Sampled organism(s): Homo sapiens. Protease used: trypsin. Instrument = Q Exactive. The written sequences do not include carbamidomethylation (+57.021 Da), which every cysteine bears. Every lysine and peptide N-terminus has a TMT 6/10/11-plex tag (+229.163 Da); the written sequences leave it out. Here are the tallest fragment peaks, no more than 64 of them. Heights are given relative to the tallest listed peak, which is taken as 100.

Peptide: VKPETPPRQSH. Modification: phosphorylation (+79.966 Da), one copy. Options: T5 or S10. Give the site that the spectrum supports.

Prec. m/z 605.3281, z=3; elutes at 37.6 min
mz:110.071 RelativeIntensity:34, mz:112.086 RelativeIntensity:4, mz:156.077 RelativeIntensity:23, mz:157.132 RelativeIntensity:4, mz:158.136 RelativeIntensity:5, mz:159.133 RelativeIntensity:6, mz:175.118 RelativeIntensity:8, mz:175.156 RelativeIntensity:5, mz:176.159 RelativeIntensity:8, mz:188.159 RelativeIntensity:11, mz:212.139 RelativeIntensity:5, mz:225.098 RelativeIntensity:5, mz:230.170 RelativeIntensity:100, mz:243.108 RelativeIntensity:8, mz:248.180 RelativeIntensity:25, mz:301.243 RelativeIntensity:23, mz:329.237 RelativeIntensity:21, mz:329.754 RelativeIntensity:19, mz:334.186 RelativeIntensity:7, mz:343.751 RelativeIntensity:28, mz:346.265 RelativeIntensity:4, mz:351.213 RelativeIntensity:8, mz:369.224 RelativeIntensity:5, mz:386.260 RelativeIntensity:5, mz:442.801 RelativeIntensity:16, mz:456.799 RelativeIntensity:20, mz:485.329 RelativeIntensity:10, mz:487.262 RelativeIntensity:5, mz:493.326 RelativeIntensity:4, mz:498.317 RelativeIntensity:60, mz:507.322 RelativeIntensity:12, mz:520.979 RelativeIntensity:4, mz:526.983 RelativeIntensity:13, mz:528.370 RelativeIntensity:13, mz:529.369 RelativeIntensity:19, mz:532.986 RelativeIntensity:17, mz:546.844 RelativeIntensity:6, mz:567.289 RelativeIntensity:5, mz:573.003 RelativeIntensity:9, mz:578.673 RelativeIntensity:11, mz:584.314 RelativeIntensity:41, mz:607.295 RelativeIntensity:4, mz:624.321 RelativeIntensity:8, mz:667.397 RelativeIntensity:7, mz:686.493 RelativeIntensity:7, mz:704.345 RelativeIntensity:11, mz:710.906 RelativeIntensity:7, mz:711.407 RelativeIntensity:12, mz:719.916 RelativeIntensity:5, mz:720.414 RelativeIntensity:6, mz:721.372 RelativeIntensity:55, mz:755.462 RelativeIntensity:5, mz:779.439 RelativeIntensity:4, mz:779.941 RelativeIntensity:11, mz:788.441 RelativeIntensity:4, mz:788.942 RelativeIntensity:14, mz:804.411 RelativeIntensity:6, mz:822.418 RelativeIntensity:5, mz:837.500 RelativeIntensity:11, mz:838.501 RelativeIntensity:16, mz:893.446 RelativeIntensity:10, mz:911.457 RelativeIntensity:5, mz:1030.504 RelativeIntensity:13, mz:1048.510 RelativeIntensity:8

Assigned site T5: VKPET[+79.9663]PPRQSH. The observation of y2 at 243.108, y5 at 624.321 and y6 at 721.372 is consistent with T5 and inconsistent with S10.

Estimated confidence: 99%
Interpreted peaks: imm H (110.07), imm R-NH3 (112.09), y1 (156.08), y2-H2O (225.10), cleaved tag (230.17), y2 (243.11), a1 (301.24), b1 (329.24), b2^2+ (343.75), int. PPR (351.21), b4^2+ (456.80), b5-H3PO4^2+ (498.32), b6-H3PO4^2+ (546.84), y5-NH3 (607.30), y5 (624.32), b2 (686.49), y6-NH3 (704.35), y6 (721.37), y7-H3PO4 (804.41), y9-H3PO4 (1030.50)